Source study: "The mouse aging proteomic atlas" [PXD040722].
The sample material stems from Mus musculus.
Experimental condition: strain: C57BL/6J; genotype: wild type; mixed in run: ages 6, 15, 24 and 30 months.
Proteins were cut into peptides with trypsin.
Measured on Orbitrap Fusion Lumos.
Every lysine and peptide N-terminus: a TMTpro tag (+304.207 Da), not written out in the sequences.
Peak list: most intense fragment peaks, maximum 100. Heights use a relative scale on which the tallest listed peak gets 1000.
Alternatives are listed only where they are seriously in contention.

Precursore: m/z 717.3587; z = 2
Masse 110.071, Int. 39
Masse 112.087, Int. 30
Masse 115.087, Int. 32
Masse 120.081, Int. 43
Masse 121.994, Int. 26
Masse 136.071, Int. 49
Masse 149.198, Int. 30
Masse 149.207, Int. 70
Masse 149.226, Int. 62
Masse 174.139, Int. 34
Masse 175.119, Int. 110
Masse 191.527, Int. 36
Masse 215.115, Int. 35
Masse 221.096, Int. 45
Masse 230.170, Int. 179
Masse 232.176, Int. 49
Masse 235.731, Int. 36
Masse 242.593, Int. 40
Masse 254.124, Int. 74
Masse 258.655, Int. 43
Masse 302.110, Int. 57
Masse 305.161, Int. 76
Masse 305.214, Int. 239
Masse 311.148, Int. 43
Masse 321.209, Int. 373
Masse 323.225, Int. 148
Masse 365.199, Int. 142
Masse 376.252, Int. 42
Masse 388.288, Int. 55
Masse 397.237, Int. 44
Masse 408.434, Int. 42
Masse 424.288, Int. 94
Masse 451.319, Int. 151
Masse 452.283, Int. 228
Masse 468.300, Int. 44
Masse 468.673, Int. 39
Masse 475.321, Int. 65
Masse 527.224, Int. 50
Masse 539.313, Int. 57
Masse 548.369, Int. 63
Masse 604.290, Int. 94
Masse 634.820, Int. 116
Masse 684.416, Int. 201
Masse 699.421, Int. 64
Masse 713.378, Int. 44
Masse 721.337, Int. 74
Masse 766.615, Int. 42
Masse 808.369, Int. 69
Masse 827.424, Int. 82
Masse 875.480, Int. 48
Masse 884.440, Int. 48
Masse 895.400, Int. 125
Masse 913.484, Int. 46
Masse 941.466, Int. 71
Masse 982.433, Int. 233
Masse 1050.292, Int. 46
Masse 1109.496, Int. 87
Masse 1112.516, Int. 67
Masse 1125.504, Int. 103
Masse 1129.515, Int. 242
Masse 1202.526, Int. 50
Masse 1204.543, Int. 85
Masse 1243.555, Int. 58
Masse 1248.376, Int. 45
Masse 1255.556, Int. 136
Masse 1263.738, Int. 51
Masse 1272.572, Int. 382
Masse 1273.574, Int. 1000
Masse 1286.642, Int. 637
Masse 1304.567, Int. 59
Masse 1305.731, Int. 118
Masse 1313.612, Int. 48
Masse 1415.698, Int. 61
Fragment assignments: 721.34 y9, 808.37 y10 +S, 895.40 y11 +S, 982.43 y12 +S, 452.28 b1 +F, 539.31 b2 +S, 713.38 b4 +SS, 827.42 b6 +GG, 884.44 b7 +G, 941.47 b8 +G, 634.82 b12²⁺, 305.16 y2-NH3, 424.29 a1, 112.09 immonium R-NH3, 120.08 immonium F, 305.21 tag ion
Proposed peptide: FSSSGGGGGGGRF
Confidence: confident
PTMs: only the fixed ones
Chemical formula: C55[13C]7H93N17[15N]2O20
Calculated mass: 1432.7020 Da
Precursor error: +0.6 ppm
Intensity explained: 21%
Cleavages seen: 8 of 12
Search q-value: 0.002
Protein match: Keratin, type I cytoskeletal 9 (KRT9, P35527)
Taxon: Homo sapiens
Peptide ends: one end was not made by the enzyme
Residues whose order the peaks leave open: G9-R12